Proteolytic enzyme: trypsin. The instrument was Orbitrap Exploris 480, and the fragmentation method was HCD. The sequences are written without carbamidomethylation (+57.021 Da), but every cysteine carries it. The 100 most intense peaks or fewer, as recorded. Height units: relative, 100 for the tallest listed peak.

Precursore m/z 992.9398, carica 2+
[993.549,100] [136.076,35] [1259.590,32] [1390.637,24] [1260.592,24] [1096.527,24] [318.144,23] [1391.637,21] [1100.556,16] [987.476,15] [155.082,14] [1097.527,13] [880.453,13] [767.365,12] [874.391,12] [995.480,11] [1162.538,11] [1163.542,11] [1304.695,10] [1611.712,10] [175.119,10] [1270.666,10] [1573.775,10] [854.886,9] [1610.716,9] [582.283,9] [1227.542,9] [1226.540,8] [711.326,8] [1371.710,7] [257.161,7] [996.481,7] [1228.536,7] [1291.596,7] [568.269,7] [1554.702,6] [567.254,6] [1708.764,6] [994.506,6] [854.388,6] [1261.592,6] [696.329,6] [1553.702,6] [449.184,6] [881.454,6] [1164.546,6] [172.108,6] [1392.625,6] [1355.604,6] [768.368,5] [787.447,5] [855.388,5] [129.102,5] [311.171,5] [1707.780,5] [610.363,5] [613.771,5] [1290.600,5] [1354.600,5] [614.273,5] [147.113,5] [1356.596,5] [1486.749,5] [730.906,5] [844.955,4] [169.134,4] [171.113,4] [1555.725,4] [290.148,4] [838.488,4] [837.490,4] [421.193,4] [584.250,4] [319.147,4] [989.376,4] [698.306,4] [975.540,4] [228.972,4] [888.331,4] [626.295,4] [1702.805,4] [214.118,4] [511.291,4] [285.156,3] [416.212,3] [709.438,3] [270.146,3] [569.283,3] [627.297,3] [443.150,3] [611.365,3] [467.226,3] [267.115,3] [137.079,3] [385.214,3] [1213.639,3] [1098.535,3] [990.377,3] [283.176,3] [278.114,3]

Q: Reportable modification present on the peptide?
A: None to report.

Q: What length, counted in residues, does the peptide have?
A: Peptide length = 17 residues.

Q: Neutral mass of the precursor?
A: Mass (neutral) 1983.865 Da, computed as (m/z − 1.00728) × 2.

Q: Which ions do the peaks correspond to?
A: 175.119 [y1 +R], 467.226 [y3 +YE], 568.269 [y4 +T], 696.329 [y5 +Q], 767.365 [y6 +A], 880.453 [y7 +L], 995.480 [y8 +D], 1096.527 [y9 +T], 1259.590 [y10 +Y], 1390.637 [y11 +M], 1553.702 [y12 +Y], 1610.716 [y13 +G], 1707.780 [y14 +P], 854.388 [y14^2], 278.114 [b3 +GGY], 318.144 [GYP internal], 449.184 [PGYM internal], 136.076 [Y immonium], 137.079 [Y immonium isotope], 319.147 [GYP internal isotope], 768.368 [y6 isotope], 854.886 [y14^2 isotope], 855.388 [y14^2 2nd isotope], 881.454 [y7 isotope], 996.481 [y8 isotope], 1097.527 [y9 isotope], 1098.535 [y9 2nd isotope], 1260.592 [y10 isotope], 1261.592 [y10 2nd isotope], 1391.637 [y11 isotope], 1554.702 [y12 isotope], 1611.712 [y13 isotope]

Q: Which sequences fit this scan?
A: GGYPGYMYTDLAQTYER
Assignment confidence: confident, 99%
Competing matches: none found

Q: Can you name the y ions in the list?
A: y1, y3, y4, y5, y6, y7, y8, y9, y10, y11, y12, y13 and y14.